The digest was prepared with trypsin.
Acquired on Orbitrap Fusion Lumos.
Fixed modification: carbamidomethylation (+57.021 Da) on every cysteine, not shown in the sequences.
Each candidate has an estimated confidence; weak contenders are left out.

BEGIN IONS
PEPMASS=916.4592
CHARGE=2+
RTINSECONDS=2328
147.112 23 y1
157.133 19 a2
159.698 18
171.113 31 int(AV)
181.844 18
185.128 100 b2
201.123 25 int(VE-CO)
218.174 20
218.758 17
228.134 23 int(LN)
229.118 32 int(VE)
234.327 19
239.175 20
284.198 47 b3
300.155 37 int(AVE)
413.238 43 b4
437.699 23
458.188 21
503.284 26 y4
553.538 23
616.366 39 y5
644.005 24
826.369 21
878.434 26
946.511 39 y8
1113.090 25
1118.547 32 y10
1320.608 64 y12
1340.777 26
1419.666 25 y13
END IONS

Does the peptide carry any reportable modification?
Yep: deamidation on N9.

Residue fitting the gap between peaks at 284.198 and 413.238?
The distance between the peaks is 129.040, which fits the residue mass of glutamate (E), 129.043.

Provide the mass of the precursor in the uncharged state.
It comes to 1830.904 Da, via (m/z − 1.00728) × 2.

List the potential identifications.
1) IAVEVSDGN[+0.9840]GCILNLEK - 98%

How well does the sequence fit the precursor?
Using the theoretical m/z of 916.4589, one obtains an error of +0.3 ppm.

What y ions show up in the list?
y1, y4, y5, y8, y10, y12 and y13.

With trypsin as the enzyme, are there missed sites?
Missed cleavages: none.